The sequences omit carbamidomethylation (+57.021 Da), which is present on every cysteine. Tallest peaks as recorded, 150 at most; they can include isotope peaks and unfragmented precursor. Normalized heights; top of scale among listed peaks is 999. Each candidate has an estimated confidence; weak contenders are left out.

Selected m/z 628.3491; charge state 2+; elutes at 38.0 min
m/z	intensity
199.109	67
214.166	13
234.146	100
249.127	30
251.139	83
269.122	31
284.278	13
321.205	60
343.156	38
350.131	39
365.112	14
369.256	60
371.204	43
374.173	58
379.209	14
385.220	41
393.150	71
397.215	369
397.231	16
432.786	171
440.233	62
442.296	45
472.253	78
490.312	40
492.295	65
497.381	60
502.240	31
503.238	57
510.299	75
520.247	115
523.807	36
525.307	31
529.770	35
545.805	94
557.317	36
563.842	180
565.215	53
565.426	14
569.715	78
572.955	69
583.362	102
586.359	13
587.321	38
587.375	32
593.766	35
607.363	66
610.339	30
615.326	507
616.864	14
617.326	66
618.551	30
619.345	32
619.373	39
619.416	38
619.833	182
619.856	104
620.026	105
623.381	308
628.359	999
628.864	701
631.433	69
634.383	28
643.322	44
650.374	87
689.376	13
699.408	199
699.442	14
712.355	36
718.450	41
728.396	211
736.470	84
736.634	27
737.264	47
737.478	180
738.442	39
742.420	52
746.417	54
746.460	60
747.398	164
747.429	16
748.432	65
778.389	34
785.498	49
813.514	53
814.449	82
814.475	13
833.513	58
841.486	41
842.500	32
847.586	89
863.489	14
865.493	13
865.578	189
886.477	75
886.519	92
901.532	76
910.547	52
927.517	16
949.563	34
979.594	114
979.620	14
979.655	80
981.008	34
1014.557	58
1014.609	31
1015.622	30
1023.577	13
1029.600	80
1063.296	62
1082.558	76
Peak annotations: precursor++ = 628.36, precursor++ M+1 = 628.86, b(5)-H2O+ = 615.33, y(3)+ = 397.22, y(5)+ = 623.38, y(7)++ = 432.79, b(4)+ = 520.25, y(8)+ = 979.59, y(2)+ = 234.15, y(6)+ = 736.47, y(4)+ = 510.30, b(6)+ = 746.42, b(7)-H2O+ = 841.49, b(4)-H2O+ = 502.24, a(2)+ = 249.13
Best hit: EFDKILIYSK
Confidence: 99%
Modified residues: none | Chemical formula: C60H94N12O17 | Mass error: -1.9 ppm | Bond coverage: 7 of 9 | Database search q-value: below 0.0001 | Measured neutral mass: 1254.684 Da

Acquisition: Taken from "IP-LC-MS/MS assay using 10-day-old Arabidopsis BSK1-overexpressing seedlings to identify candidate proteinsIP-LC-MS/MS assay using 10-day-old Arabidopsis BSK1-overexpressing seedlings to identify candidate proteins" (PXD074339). The sample comes from Arabidopsis thaliana. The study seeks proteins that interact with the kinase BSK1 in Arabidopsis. Experimental condition: material: seedlings; time: 10 days; extract: anti-GFP immunoprecipitation. Enzyme used for proteolysis: trypsin. Data were collected with CID fragmentation on timsTOF Pro.